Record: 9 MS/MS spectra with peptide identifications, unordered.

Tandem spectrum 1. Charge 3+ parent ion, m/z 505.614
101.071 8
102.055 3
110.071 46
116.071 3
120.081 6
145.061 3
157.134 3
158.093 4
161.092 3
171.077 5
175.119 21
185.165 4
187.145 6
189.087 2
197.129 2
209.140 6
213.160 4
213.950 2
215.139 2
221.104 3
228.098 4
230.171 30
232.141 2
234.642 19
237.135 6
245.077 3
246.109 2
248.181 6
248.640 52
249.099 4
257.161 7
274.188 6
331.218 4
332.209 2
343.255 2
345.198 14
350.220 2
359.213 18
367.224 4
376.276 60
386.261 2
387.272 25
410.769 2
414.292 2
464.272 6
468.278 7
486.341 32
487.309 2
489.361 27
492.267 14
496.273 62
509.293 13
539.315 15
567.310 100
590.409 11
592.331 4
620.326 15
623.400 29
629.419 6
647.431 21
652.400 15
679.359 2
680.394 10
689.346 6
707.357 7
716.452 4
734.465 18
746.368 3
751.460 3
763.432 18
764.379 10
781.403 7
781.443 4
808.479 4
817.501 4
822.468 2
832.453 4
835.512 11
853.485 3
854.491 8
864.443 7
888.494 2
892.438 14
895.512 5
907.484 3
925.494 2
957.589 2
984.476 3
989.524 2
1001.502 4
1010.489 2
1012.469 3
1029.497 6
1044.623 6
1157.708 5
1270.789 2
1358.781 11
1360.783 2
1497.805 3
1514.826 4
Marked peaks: 110.071 = imm(H); 486.341 = y(4); 230.171 = whole tag; 623.400 = y(5); 387.272 = y(3); 175.119 = y(1); 620.326 = b(3); 492.267 = b(2); 345.198 = b(1); 892.438 = b(6); 764.379 = b(5); 101.071 = imm(Q); 864.443 = a(6); 707.357 = b(4); 257.161 = y(2)-NH3; 120.081 = imm(F); 1029.497 = b(7); 274.188 = y(2); 689.346 = b(4)-H2O; 464.272 = a(2); 895.512 = y(8); 1514.826 = precursor; 592.331 = a(3); 158.093 = y(1)-NH3; 1001.502 = a(7); 808.479 = y(7); 1012.469 = b(7)-NH3; 746.368 = b(5)-H2O; 751.460 = y(6); 350.220 = HVI internal; 679.359 = a(4)
Top hit: [TMT6plex]-DFQSGQHVIVR
Match confidence: firm
Modifications: a TMT 6/10/11-plex tag on the N-terminus
Molecular formula: C64[13C]4H108N19[15N]O19
Protein match: Vesicle-fusing ATPase (NSF, P46459)
Stretches of unproven order: none

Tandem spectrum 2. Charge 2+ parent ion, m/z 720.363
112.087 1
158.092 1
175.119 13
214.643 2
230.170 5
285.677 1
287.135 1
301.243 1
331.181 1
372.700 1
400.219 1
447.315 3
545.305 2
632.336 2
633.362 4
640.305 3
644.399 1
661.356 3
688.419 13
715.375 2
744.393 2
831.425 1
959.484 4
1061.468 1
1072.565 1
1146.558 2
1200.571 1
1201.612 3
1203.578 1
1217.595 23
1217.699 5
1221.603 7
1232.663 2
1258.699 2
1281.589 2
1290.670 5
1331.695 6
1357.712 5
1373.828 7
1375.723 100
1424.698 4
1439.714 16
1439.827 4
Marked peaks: 1439.714 = precursor; 175.119 = y(1); 230.170 = whole tag; 959.484 = b(6)-CH4SO; 633.362 = a(3); 661.356 = b(3); 1201.612 = b(8)-CH4SO; 1232.663 = y(8)-CH4SO; 545.305 = y(4); 632.336 = y(5); 744.393 = b(4)-CH4SO; 715.375 = y(6)-CH4SO; 287.135 = y(2)-NH3; 831.425 = b(5)-CH4SO; 1072.565 = b(7)-CH4SO; 400.219 = y(3)-NH3; 158.092 = y(1)-NH3; 112.087 = imm(R-NH3)
Top hit: [Acetyl]-TC[Carbamidomethyl]K[TMT6plex]M[Oxidation]SQLER
Match confidence: good
Modifications: acetylation on the N-terminus, carbamidomethylation on C2, a TMT 6/10/11-plex tag on K3 and oxidation on M4
Molecular formula: C55[13C]4H103N16[15N]O20S2
Protein match: Protein S100-A9 (S100A9, P06702)
Stretches of unproven order: T1-K3, Q6-E8

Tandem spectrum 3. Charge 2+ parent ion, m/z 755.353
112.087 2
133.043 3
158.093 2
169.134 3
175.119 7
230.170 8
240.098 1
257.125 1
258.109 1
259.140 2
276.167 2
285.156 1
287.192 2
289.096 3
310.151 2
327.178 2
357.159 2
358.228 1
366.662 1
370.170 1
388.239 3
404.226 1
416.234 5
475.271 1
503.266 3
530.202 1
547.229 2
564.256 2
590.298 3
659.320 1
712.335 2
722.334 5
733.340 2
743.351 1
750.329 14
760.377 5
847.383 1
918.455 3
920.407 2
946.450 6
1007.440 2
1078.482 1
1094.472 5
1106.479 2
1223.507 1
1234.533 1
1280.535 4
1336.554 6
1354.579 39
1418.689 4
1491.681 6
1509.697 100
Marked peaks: 1509.697 = precursor; 750.329 = b(5); 230.170 = whole tag; 175.119 = y(1); 946.450 = b(7); 1094.472 = y(9); 760.377 = y(6); 416.234 = b(2); 722.334 = a(5); 918.455 = a(7); 590.298 = b(4); 133.043 = imm(C(cam)); 388.239 = a(2); 503.266 = b(3); 1106.479 = b(8); 287.192 = b(1); 158.093 = y(1)-NH3; 112.087 = imm(R-NH3); 547.229 = y(4)-NH3; 259.140 = y(2)-NH3; 1007.440 = y(8); 357.159 = C[Carbamidomethyl]PV internal; 564.256 = y(4); 920.407 = y(7); 276.167 = y(2); 743.351 = y(6)-NH3; 404.226 = y(3); 475.271 = a(3); 1234.533 = b(9); 1078.482 = a(8); 1223.507 = y(10); 847.383 = b(6)
Top hit: [TMT6plex]-GESSC[Carbamidomethyl]PVC[Carbamidomethyl]QTR
Match confidence: firm
Modifications: a TMT 6/10/11-plex tag on the N-terminus, carbamidomethylation on C5 and carbamidomethylation on C8
Molecular formula: C56[13C]4H101N18[15N]O22S2
Protein match: E3 ubiquitin-protein ligase TRIM22 (TRIM22, Q8IYM9)
Stretches of unproven order: none

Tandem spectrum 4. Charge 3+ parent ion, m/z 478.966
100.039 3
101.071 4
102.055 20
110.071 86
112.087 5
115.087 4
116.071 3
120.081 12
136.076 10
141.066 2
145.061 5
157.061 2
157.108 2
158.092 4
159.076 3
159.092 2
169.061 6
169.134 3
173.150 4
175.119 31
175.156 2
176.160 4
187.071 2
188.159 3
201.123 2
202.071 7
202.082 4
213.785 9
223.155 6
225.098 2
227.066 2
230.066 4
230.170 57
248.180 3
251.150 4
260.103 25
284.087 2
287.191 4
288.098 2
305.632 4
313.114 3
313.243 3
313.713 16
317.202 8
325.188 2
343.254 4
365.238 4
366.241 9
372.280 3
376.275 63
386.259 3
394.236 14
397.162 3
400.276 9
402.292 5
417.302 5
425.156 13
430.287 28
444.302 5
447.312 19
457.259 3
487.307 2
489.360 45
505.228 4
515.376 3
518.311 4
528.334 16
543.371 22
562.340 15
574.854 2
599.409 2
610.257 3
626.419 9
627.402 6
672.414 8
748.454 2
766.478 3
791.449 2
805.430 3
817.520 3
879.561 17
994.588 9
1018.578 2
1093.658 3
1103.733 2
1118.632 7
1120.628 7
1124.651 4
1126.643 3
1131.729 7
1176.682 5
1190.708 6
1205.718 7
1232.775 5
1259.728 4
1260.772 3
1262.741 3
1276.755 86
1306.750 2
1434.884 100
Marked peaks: 1434.884 = precursor; 230.170 = whole tag; 175.119 = y(1); 102.055 = imm(E); 528.334 = b(3); 120.081 = imm(F); 400.276 = b(2); 1131.729 = b(6); 627.402 = b(4); 112.087 = imm(R-NH3); 1232.775 = a(7); 158.092 = y(1)-NH3; 287.191 = b(1); 101.071 = imm(Q); 518.311 = y(6)++; 1260.772 = b(7); 372.280 = a(2); 1103.733 = a(6); 574.854 = y(7)++; 157.108 = y(1)-H2O; 599.409 = a(4)
Top hit: [TMT6plex]-GLQVFK[TMT6plex]ER
Match confidence: good
Modifications: a TMT 6/10/11-plex tag on the N-terminus and a TMT 6/10/11-plex tag on K6
Molecular formula: C60[13C]8H113N15[15N]2O16
Protein match: Phenylalanine--tRNA ligase beta subunit (FARSB, Q9NSD9)
Stretches of unproven order: F5-K6

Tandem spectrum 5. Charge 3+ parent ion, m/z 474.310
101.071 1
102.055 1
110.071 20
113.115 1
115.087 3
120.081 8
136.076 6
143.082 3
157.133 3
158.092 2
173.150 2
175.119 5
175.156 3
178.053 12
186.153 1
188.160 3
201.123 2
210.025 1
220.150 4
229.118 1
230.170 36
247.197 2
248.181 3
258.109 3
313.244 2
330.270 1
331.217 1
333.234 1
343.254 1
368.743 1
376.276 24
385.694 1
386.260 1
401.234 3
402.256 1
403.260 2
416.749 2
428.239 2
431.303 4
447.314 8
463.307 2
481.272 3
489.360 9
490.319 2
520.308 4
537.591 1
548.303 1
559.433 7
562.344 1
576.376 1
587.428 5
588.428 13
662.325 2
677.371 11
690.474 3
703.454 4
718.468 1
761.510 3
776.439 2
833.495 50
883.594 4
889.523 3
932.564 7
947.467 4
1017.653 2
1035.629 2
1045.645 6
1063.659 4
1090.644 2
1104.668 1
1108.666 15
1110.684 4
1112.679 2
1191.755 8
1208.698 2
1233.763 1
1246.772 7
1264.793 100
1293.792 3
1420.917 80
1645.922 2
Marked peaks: 1420.917 = precursor; 833.495 = b(5); 230.170 = whole tag; 376.276 = y(1); 588.428 = y(3); 489.360 = y(2); 120.081 = imm(F); 932.564 = b(6); 1045.645 = b(7); 1017.653 = a(7); 490.319 = b(2); 102.055 = imm(E); 343.254 = b(1)
Top hit: [TMT6plex]-IFELTVIK[TMT6plex]
Match confidence: good
Modifications: a TMT 6/10/11-plex tag on the N-terminus and a TMT 6/10/11-plex tag on K8
Molecular formula: C63[13C]8H119N11[15N]2O16
Protein match: CUGBP Elav-like family member 3 (CELF3, Q5SZQ8)
Stretches of unproven order: E3-T5

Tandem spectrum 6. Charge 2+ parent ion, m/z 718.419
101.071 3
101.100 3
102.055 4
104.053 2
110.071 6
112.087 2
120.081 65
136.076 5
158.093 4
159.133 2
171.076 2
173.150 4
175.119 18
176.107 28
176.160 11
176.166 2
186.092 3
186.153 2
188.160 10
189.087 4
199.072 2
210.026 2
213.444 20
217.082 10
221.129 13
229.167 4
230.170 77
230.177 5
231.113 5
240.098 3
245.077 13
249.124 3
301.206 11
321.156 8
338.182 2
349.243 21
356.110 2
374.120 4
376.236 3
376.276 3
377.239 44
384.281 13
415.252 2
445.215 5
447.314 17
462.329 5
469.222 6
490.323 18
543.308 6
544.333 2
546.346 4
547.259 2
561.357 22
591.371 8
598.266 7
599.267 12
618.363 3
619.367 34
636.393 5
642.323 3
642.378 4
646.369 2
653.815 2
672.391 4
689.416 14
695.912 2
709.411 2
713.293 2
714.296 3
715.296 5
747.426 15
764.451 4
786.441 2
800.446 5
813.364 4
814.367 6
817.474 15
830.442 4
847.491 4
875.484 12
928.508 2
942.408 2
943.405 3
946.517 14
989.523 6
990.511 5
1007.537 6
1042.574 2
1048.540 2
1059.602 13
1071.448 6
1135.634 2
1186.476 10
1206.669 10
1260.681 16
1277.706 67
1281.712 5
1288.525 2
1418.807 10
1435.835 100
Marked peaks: 1435.835 = precursor; 230.170 = whole tag; 120.081 = imm(F); 377.239 = b(1); 561.357 = y(3); 349.243 = a(1); 490.323 = y(2); 747.426 = b(4); 689.416 = y(4); 946.517 = b(6); 1059.602 = y(7); 875.484 = b(5); 800.446 = y(5)-H2O; 672.391 = y(4)-NH3; 102.055 = imm(E); 847.491 = a(5); 376.276 = y(1); 101.071 = imm(Q); 544.333 = y(3)-NH3; 928.508 = b(6)-H2O; 709.411 = precursor-H2O++; 1042.574 = y(7)-NH3
Top hit: [TMT6plex]-FQLEQANK[TMT6plex]
Match confidence: good
Modifications: a TMT 6/10/11-plex tag on the N-terminus and a TMT 6/10/11-plex tag on K8
Molecular formula: C59[13C]8H108N14[15N]2O18
Protein match: Centrosomal protein of 290 kDa (CEP290, O15078)
Stretches of unproven order: Q2-E4

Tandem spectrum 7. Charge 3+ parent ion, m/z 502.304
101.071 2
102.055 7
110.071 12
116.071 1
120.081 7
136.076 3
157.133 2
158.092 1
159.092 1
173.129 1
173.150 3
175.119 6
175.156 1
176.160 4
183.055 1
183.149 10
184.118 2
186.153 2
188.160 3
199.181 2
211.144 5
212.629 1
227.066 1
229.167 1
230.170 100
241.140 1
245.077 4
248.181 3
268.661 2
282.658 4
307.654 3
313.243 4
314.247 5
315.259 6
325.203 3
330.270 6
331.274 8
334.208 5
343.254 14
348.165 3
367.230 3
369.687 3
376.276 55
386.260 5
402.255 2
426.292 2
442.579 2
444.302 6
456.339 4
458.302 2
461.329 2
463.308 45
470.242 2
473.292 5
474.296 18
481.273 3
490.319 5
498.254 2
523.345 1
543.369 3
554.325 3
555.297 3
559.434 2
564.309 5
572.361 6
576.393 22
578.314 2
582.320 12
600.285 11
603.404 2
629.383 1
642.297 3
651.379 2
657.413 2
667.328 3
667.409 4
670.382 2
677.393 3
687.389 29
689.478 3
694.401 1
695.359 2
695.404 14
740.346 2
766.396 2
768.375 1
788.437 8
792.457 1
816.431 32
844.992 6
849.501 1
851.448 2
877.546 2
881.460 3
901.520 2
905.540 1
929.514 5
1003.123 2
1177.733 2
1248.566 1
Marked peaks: 230.170 = whole tag; 376.276 = y(1); 463.308 = y(2); 816.431 = b(5); 687.389 = b(4); 576.393 = y(3); 343.254 = b(1); 788.437 = a(5); 102.055 = imm(E); 315.259 = a(1); 444.302 = b(2); 572.361 = b(3); 929.514 = b(6); 689.478 = y(4); 901.520 = a(6); 101.071 = imm(Q); 426.292 = b(2)-H2O
Top hit: [TMT6plex]-LTQDEIISK[TMT6plex]
Match confidence: firm
Modifications: a TMT 6/10/11-plex tag on the N-terminus and a TMT 6/10/11-plex tag on K9
Molecular formula: C61[13C]8H119N13[15N]2O21
Protein match: Kinesin light chain 1 (KLC1, Q07866)
Stretches of unproven order: none

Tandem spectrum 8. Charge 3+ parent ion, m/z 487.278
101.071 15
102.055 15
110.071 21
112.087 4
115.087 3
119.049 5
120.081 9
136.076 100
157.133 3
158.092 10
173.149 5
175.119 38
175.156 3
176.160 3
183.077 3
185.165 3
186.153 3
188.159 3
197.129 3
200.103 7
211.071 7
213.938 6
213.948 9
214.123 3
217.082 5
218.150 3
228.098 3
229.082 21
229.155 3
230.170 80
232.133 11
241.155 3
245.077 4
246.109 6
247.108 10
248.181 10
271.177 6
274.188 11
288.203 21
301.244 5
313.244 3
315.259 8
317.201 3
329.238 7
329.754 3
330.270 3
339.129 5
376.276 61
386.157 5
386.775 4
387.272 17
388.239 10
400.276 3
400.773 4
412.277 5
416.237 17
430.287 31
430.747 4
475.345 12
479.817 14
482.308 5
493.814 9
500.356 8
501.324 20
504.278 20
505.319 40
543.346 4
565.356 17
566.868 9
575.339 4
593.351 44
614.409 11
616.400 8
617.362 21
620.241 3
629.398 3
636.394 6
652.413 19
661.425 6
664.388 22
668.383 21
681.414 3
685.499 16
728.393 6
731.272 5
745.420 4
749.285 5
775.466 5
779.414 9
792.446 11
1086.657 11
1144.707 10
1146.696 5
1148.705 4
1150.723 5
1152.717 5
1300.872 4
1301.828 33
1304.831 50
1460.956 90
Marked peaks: 136.076 = imm(Y); 230.170 = whole tag; 376.276 = y(1); 593.351 = b(3); 505.319 = y(2); 430.287 = b(2); 664.388 = b(4); 668.383 = y(3); 565.356 = a(3); 102.055 = imm(E); 101.071 = imm(Q); 792.446 = b(5); 779.414 = y(4)-NH3; 315.259 = a(1); 636.394 = a(4); 412.277 = b(2)-H2O; 575.339 = b(3)-H2O
Top hit: [TMT6plex]-ISYAQYEK[TMT6plex]
Match confidence: firm
Modifications: a TMT 6/10/11-plex tag on the N-terminus and a TMT 6/10/11-plex tag on K8
Molecular formula: C62[13C]8H108N12[15N]2O19
Protein match: Protein-glutamine gamma-glutamyltransferase E (TGM3, Q08188)
Stretches of unproven order: I1-S2

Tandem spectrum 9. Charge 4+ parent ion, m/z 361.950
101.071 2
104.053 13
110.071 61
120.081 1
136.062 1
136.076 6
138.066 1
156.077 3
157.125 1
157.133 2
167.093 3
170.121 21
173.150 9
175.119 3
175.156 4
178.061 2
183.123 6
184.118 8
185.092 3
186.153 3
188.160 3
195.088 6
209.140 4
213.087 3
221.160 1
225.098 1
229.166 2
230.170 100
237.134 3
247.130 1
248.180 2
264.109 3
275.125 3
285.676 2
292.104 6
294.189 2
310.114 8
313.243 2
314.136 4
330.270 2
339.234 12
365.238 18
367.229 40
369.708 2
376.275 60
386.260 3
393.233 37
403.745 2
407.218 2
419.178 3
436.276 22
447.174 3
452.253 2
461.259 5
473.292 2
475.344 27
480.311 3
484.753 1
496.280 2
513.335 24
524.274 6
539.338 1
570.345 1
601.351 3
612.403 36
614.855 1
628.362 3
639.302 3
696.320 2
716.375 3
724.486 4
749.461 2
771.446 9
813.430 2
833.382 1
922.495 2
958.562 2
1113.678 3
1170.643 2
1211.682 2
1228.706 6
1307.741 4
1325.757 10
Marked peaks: 230.170 = whole tag; 110.071 = imm(H); 376.275 = y(1); 393.233 = b(1); 612.403 = y(3); 475.344 = y(2); 365.238 = a(1); 104.053 = imm(M); 310.114 = DGH internal; 195.088 = GH internal; 136.076 = imm(Y); 524.274 = b(2); 461.259 = y(6)++; 209.140 = HV-CO internal; 167.093 = GH-CO internal; 447.174 = DGHH internal; 639.302 = b(3); 237.134 = HV internal; 275.125 = HH internal; 403.745 = y(5)++; 749.461 = y(4); 496.280 = a(2); 696.320 = b(4); 452.253 = y(6)-H2O++; 247.130 = HH-CO internal; 833.382 = b(5)
Top hit: [TMT6plex]-YMDGHHVK[TMT6plex]
Match confidence: firm
Modifications: a TMT 6/10/11-plex tag on the N-terminus and a TMT 6/10/11-plex tag on K8
Molecular formula: C59[13C]8H103N15[15N]2O16S
Protein match: Mitochondrial import inner membrane translocase subunit TIM50 (TIMM50, Q3ZCQ8)
Stretches of unproven order: none

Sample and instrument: The sample material stems from Homo sapiens. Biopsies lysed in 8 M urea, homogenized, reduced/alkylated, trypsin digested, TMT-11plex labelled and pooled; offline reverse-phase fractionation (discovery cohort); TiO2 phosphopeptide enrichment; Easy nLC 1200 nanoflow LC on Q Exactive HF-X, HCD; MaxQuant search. The peptides result from digestion with trypsin. Which instrument? Q Exactive HF-X. Peaks come from MaxQuant's processed lists, in which most multiply charged fragments are given as 1+.